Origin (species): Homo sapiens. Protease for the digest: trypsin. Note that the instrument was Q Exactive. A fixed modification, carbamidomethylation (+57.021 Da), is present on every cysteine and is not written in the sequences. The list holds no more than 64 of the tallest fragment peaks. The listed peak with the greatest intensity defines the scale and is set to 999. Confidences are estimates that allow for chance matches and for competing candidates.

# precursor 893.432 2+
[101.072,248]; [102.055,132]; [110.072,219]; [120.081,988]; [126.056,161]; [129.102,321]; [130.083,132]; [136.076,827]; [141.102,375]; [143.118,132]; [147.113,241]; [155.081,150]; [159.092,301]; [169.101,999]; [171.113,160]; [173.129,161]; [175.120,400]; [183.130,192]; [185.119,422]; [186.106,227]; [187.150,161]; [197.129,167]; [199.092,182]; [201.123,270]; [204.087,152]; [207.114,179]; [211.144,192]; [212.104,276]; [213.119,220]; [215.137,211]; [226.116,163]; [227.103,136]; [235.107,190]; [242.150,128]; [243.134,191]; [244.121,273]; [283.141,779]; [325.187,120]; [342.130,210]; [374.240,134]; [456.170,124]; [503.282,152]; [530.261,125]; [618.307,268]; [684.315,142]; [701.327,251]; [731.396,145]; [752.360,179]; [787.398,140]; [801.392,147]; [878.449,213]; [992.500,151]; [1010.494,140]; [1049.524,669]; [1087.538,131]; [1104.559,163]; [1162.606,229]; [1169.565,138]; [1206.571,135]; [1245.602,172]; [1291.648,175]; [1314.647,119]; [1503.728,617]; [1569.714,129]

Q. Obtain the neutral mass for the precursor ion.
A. 1784.849 Da. Working: subtract the proton mass 1.00728 from the m/z, then multiply by 2.

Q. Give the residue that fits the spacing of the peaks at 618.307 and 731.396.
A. The spacing comes out at 113.089. That corresponds to leucine or isoleucine (L/I), residue mass 113.084.

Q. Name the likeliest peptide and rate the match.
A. PANPDEIGNFIDENLK (confident, 99%)

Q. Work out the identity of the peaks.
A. 120.081 = Imm-F, 283.141 = b3, 1049.524 = y9, 1503.728 = y13, 141.102 = a2, 129.102 = y1-H2O, 618.307 = y5, 147.113 = y1, 1162.606 = y10, 878.449 = y7, 342.130 = int PDE, 752.360 = y13 2+, 1291.648 = y11, 503.282 = y4, 992.500 = y8, 731.396 = y6, 374.240 = y3, 102.055 = Imm-E, 456.170 = int NPDE

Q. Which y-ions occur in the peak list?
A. y1, y3, y4, y5, y6, y7, y8, y9, y10, y11 and y13.

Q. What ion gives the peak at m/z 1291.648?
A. Peak at m/z 1291.648, assigned y11: the last 11 residues (EIGNFIDENLK), charge 1+.